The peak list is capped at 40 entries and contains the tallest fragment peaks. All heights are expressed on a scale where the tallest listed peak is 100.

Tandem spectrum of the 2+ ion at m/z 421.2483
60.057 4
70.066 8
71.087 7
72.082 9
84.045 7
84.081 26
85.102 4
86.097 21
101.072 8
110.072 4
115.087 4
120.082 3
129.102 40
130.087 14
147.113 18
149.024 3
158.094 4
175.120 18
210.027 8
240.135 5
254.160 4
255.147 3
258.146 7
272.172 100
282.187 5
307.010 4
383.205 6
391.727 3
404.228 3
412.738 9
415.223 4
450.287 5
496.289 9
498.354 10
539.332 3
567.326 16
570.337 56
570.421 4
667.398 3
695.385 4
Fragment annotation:
147.11 → y1
254.16 → b2
383.21 → b3
496.29 → b4
567.33 → b5
695.39 → b6
129.10 → y1-H2O
130.09 → y1-NH3
258.15 → y2-NH3
240.14 → b4-NH3++
539.33 → a5
412.74 → precursor-NH3++
70.07 → imm(P)
84.05 → imm(E-H2O)
84.08 → imm(K-NH3)
86.10 → imm(L/I)
101.07 → imm(Q)
Putative IDs:
#1 RPEIAQK | near certain
Mods: none | Calculated mass: 840.4818 Da | Error: +0.4 ppm | Intensity explained: 43% | Bonds covered: 5 of 6 | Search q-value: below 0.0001 | Measured neutral mass: 840.482 Da | Order not fixed by the main ion series: R1-P2

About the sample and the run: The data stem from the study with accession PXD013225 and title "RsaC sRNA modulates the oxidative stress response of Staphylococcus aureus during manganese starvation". The sample was obtained from Staphylococcus aureus. Conditions of this sample: material: cytoplasmic proteins; method: label-free nanoLC-MS/MS. Proteolysis was carried out with trypsin.